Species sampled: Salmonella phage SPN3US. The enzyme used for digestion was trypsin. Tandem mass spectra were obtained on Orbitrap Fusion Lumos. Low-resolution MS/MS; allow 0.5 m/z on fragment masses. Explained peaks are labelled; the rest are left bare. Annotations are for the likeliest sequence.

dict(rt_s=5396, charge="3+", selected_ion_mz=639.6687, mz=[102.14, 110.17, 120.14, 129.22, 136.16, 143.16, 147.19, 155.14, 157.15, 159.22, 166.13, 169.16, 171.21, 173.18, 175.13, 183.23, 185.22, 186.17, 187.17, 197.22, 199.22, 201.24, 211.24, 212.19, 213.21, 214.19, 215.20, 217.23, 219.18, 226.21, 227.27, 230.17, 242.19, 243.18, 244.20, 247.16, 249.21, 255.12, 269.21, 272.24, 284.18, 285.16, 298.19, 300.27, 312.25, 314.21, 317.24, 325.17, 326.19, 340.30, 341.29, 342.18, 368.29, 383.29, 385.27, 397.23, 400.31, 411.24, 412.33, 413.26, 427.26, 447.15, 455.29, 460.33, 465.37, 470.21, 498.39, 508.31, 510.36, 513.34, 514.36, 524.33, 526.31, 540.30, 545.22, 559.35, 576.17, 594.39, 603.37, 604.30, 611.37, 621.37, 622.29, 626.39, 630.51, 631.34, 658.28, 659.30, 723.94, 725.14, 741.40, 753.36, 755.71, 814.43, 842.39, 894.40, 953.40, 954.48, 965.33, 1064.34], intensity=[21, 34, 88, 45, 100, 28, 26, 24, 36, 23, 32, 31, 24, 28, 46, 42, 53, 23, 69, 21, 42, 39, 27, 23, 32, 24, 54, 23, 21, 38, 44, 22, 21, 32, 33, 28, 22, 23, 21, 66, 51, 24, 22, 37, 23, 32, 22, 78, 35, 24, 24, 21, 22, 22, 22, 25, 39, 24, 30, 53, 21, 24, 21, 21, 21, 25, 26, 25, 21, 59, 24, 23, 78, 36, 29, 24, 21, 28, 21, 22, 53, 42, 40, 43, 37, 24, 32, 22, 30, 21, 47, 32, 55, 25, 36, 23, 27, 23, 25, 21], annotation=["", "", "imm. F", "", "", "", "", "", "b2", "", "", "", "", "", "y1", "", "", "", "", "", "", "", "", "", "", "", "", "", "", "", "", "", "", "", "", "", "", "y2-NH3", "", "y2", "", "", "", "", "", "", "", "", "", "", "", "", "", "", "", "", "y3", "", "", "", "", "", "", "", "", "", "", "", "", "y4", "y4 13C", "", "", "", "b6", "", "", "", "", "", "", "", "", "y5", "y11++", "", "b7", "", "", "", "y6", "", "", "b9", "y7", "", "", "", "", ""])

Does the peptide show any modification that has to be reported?
No, nothing to report.

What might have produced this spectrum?
VGGMAEIVGFNTDLLQPR, firm, 99%

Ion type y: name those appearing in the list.
y1, y2, y3, y4, y5, y6, y7 and y11.

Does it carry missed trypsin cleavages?
None present.

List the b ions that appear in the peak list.
b2, b6, b7 and b9.